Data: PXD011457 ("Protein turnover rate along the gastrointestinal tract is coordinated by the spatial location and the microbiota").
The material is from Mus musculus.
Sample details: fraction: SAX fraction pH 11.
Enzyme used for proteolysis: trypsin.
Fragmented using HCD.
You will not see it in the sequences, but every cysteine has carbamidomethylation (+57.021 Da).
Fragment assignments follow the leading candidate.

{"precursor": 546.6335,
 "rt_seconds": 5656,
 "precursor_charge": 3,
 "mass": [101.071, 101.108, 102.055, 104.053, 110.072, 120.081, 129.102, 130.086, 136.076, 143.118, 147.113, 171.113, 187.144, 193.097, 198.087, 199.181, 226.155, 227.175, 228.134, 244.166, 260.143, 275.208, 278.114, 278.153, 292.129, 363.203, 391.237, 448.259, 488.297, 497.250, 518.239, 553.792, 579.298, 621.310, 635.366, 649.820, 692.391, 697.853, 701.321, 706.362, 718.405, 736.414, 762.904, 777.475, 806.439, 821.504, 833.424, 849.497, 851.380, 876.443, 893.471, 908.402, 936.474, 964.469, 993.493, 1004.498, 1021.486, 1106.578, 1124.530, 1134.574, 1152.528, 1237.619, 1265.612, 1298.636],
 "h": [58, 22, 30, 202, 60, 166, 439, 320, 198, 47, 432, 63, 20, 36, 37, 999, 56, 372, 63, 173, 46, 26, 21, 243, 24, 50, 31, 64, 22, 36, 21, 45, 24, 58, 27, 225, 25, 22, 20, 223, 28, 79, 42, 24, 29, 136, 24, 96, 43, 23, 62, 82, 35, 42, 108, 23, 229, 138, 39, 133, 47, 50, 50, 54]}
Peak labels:
147.113 y1
278.153 y2
391.237 y3
448.259 y4
579.298 y5
806.439 y7
893.471 y8
621.310 y11^2
1298.636 y12
649.820 y12^2
706.362 y13^2
762.904 y14^2
227.175 b2
129.102 y1-H2O
130.086 y1-NH3
260.143 y2-H2O
876.443 y8-NH3
1004.498 y9-NH3
697.853 y13-NH3^2
199.181 a2
143.118 int(LG-CO)
171.113 int(LG)
228.134 int(LGG)
278.114 int(GGY)
292.129 int(YQ)
101.071 imm. Q
101.108 imm. K
104.053 imm. M
136.076 imm. Y
Peptide: ILLGGYQSRAMGLMK - confident
Modified residues: none | Elemental formula: C72H124N20O19S2 | Matched intensity: 66% | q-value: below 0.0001 | Order not fixed by the main ion series: G5-Q7, R9-A10